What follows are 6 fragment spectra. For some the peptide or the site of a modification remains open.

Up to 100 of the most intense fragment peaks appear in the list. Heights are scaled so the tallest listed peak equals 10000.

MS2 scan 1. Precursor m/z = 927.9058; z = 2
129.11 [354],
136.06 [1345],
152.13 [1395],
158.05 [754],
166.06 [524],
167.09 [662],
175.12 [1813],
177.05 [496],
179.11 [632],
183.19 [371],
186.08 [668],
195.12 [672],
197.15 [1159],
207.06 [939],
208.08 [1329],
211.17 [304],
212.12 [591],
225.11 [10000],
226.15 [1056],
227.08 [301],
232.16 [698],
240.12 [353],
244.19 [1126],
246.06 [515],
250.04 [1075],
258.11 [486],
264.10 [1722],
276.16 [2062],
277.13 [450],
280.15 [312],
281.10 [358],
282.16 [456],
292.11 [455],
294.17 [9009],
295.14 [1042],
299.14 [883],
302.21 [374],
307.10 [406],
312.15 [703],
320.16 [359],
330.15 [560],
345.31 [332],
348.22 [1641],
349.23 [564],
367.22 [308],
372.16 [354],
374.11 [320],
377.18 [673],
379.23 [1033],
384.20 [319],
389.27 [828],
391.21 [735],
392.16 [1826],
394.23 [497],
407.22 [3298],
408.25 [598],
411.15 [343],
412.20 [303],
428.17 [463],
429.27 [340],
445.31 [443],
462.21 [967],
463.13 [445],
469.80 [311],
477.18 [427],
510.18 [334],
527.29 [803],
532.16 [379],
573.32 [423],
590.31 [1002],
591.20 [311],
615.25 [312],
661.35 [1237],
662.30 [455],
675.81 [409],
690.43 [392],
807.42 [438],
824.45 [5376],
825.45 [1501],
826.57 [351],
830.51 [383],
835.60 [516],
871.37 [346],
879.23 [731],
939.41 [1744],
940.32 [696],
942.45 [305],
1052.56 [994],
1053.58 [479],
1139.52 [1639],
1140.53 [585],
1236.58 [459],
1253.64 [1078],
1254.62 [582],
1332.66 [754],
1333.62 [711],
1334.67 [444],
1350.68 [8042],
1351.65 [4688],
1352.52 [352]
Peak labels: 175.12 (y1 +R) | 391.21 (y3 +SE) | 462.21 (y4 +A) | 590.31 (y5 +Q) | 661.35 (y6 +A) | 824.45 (y7 +Y) | 939.41 (y8 +D) | 1052.56 (y9 +L) | 1139.52 (y10 +S) | 1253.64 (y11 +N) | 1350.68 (y12 +P) | 675.81 (y12^2) | 225.11 (b2 +SH) | 392.16 (b3 +S[Phospho]) | 445.31 (y4-NH3) | 573.32 (y5-NH3) | 807.42 (y7-NH3) | 1236.58 (y11-NH3) | 1332.66 (y12-H2O) | 207.06 (b2-H2O) | 208.08 (b2-NH3) | 294.17 (b3-H3PO4) | 374.11 (b3-H2O) | 407.22 (b4-H3PO4) | 197.15 (a2) | 477.18 (a4) | 136.06 (imm. Y) | 408.25 (b4-H3PO4 13C) | 591.20 (y5 13C) | 662.30 (y6 13C) | 825.45 (y7 13C) | 940.32 (y8 13C) | 1053.58 (y9 13C) | 1140.53 (y10 13C) | 1254.62 (y11 13C) | 1351.65 (y12 13C)
Candidate sequences:
- SHS[Phospho]LPNSLDYAQASER	0.98

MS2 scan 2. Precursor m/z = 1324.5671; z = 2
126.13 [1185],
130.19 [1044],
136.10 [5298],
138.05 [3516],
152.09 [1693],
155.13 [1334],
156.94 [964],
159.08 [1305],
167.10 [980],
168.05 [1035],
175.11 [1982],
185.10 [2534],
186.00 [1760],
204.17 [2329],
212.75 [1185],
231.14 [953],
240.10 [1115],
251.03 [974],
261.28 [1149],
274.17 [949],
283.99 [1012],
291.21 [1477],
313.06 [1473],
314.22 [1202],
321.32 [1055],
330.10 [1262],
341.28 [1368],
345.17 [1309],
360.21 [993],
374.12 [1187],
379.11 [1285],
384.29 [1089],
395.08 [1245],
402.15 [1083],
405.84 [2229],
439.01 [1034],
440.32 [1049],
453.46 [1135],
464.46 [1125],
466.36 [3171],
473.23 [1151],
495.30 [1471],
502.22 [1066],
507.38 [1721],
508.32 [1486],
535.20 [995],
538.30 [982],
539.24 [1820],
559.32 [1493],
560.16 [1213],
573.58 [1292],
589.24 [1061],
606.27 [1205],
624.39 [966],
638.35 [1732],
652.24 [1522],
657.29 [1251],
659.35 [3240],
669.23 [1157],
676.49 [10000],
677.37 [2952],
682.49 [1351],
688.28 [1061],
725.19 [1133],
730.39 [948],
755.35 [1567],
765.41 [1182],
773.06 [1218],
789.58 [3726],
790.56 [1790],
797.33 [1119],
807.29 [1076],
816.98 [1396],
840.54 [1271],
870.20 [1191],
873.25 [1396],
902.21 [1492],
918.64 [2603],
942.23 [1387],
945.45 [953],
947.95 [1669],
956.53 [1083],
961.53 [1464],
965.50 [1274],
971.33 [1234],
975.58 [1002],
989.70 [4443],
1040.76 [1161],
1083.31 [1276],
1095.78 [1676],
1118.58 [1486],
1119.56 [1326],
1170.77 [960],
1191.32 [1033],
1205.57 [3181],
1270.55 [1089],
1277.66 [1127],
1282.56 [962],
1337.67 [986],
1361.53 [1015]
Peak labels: 175.11 (y1 +R) | 466.36 (y4 +GFS) | 676.49 (y6 +PL) | 789.58 (y7 +L) | 918.64 (y8 +E) | 989.70 (y9 +A) | 1118.58 (y10 +E) | 1205.57 (y11 +S) | 840.54 (y15^2) | 136.10 (imm. Y) | 677.37 (y6 13C) | 790.56 (y7 13C) | 1119.56 (y10 13C)
Candidate sequences:
- LS[Phospho]YAS[Phospho]AESLETMSEAELPLGFSR	0.25
- LS[Phospho]YASAES[Phospho]LETMSEAELPLGFSR	0.15
- LS[Phospho]YASAESLET[Phospho]MSEAELPLGFSR	0.15
- LSYAS[Phospho]AES[Phospho]LETMSEAELPLGFSR	0.15
Same sequence; the site is what is uncertain.

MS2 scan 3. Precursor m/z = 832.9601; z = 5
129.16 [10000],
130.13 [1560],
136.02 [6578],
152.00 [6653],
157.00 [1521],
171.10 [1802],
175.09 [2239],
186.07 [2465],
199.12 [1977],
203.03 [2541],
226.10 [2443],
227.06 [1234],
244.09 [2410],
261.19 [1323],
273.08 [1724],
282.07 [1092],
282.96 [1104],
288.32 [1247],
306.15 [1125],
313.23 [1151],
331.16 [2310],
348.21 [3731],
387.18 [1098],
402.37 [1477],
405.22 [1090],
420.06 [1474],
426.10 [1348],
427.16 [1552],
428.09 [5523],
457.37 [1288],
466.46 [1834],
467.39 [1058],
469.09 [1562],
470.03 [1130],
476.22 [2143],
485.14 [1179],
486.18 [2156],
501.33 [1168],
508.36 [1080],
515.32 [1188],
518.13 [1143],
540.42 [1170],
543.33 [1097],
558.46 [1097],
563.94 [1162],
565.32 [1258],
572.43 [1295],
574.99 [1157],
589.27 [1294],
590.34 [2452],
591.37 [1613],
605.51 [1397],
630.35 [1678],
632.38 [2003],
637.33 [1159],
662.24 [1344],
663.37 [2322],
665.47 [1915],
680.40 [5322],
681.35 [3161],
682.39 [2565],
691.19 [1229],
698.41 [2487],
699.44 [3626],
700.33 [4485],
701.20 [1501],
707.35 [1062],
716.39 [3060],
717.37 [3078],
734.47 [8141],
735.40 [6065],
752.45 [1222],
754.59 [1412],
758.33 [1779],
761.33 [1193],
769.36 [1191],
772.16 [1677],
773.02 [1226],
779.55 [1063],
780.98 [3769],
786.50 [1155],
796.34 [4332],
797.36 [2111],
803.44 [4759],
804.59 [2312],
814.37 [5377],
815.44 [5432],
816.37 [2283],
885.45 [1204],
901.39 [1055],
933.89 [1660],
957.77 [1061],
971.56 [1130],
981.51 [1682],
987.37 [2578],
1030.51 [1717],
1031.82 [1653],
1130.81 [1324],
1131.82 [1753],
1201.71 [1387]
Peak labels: no assignments
Candidate sequences: unidentified

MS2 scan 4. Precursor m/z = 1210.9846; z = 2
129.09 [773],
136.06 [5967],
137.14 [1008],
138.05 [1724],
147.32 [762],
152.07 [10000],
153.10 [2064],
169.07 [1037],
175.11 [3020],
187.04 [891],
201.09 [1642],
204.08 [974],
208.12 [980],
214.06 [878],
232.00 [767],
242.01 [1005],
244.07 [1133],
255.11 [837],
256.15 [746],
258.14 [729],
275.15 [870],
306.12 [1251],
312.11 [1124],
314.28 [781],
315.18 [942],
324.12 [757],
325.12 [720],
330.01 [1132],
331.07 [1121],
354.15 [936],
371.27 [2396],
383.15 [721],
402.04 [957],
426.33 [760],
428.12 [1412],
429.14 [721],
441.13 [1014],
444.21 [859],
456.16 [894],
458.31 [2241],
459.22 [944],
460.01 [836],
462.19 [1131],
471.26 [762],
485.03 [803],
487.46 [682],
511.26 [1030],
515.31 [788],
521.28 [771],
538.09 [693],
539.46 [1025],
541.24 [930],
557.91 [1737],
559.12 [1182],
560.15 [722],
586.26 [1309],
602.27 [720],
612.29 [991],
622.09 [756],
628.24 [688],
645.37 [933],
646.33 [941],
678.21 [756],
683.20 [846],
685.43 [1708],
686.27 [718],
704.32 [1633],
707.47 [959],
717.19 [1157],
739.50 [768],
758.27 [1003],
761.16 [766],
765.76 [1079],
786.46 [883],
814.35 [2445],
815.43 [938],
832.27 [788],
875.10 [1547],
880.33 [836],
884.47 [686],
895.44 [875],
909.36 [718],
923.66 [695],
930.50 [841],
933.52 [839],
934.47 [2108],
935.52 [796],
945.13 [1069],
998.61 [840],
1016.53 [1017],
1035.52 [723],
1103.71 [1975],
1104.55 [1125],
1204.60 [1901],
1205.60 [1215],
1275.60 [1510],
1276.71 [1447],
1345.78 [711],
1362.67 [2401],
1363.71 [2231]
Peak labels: 175.11 (y1 +R) | 371.27 (y3 +PV) | 458.31 (y4 +S) | 586.26 (y5 +Q) | 685.43 (y6 +V) | 814.35 (y7 +E) | 1016.53 (y9 +SD) | 1204.60 (y11 +TS) | 1275.60 (y12 +A) | 1362.67 (y13 +S) | 471.26 (b4) | 1345.78 (y13-NH3) | 258.14 (b3-H3PO4) | 646.33 (b7-H3PO4) | 761.16 (b8-H3PO4) | 459.22 (y4 13C) | 686.27 (y6 13C) | 815.43 (y7 13C) | 1205.60 (y11 13C) | 1276.71 (y12 13C) | 1363.71 (y13 13C)
Candidate sequences:
- MGS[Phospho]DGESDQASATSSDEVQSPVR picked at isotope +1	0.65
- MGSDGES[Phospho]DQASATSSDEVQSPVR picked at isotope +1	0.30
Same sequence; the site is what is uncertain.

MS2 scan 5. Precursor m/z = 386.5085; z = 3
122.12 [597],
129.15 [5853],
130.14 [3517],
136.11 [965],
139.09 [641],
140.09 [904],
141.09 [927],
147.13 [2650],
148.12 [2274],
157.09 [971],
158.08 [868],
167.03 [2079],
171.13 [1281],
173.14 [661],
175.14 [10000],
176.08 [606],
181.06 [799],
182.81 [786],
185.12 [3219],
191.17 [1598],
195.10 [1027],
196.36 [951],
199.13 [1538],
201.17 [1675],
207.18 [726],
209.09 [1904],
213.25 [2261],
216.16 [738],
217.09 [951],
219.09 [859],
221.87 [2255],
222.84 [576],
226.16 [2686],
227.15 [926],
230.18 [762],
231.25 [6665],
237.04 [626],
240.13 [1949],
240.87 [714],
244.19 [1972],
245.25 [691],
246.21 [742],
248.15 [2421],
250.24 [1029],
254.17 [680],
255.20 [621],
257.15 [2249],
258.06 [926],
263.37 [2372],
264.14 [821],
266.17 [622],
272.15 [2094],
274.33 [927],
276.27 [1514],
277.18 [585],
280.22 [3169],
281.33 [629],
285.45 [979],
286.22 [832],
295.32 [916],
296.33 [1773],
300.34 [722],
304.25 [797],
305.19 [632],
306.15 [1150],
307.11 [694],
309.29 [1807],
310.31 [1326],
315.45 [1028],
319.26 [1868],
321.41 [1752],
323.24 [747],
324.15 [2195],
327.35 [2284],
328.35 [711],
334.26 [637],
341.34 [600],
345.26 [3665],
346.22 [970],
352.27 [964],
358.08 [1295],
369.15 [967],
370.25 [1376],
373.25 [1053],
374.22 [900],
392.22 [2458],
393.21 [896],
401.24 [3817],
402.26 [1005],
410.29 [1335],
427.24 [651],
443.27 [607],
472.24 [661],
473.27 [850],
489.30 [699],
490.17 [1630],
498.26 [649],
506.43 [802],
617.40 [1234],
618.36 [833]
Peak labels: 147.13 (y1 +K) | 248.15 (y2 +T) | 345.26 (y3 +P) | 473.27 (y4 +K) | 324.15 (b2 +RS[Phospho]) | 506.43 (b8^2) | 230.18 (y2-H2O) | 226.16 (b2-H3PO4) | 323.24 (b3-H3PO4) | 129.15 (a1 or y1-H2O)
Candidate sequences:
- RS[Phospho]PS[Phospho]PKPTK	0.99

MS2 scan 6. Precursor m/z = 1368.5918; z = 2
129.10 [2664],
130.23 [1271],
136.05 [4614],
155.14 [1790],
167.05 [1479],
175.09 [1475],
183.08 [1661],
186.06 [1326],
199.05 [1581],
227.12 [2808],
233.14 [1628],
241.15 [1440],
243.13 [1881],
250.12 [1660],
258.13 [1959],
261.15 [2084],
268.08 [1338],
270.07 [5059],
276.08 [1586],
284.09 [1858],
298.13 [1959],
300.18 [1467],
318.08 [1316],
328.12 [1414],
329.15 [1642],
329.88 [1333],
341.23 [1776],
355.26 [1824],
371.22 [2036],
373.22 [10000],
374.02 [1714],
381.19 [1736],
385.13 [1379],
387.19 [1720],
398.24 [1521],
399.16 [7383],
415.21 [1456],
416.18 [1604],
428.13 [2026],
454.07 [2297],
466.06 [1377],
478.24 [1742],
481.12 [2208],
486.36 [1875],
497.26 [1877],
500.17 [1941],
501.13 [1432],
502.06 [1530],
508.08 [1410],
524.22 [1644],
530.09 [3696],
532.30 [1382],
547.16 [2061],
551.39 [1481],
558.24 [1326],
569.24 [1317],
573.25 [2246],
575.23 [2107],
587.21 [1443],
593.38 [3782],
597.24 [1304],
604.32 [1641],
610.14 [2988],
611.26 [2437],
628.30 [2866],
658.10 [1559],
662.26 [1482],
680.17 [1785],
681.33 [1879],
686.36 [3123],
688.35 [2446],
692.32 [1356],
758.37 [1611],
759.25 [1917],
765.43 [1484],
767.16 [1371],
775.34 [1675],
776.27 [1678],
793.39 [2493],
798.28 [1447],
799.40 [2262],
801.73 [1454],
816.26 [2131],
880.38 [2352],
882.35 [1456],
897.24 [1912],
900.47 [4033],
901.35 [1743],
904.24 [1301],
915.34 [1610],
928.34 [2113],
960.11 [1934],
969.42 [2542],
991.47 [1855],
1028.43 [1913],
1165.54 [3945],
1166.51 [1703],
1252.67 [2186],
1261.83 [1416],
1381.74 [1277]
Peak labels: no assignments
Candidate sequences: none found

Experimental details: Species sampled: Mus musculus. Measurements were performed with Orbitrap Fusion Lumos as the instrument. Fragment masses are of low resolution, good to about 0.5 m/z.